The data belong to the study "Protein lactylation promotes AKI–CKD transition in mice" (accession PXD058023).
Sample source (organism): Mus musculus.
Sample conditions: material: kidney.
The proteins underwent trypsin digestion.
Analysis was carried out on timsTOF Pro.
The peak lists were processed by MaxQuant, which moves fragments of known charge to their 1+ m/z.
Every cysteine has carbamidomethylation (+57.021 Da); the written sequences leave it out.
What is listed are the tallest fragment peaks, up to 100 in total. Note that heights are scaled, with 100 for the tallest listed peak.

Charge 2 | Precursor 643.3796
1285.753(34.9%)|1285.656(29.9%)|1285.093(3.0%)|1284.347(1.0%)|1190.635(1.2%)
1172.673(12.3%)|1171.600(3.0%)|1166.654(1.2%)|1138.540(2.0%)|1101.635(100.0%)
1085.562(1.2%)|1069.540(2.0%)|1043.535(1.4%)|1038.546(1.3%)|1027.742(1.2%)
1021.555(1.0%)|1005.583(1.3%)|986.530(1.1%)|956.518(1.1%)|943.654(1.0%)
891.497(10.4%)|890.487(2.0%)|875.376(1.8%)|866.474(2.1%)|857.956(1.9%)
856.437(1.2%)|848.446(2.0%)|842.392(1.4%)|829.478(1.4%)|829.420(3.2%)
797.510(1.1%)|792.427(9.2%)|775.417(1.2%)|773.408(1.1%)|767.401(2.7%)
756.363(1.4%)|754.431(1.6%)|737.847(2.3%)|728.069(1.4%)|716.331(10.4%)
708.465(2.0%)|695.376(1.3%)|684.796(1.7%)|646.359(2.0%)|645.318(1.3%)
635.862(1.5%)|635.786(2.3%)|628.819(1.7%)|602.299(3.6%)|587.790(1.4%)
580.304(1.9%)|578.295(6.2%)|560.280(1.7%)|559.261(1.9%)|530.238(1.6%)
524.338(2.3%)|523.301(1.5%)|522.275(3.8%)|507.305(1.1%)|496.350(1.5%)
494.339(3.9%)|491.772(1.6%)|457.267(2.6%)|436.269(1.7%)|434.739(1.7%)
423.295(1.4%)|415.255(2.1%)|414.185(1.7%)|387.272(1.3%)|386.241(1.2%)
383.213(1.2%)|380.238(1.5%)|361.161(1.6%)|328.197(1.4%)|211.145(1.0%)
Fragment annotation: 211.145 internal PL, 415.255 internal K[+86.0368]SL, 494.339 b5, 560.280 y5-H2O, 578.295 y5, 708.465 b6, 792.427 y6, 891.497 y7, 1101.635 y9, 1172.673 y10, 1285.753 parent
First choice: IAPLVK[+86.0368]SLCAK, fairly high, 90%
Modified residues: hydroxyisobutyrylation on K6 | Elemental formula: C58H104N14O16S | Monoisotopic mass: 1284.7475 Da | Matched intensity: 56% | Bonds covered: 5 of 10 | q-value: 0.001 | Source protein: Acyl-CoA 6-desaturase (Fads2, Q9Z0R9) | Position in protein: 399-409 | Protein's organism: Mus musculus | Neutral mass: 1284.745 Da | Order taken from the database: P3-L4, S7-K11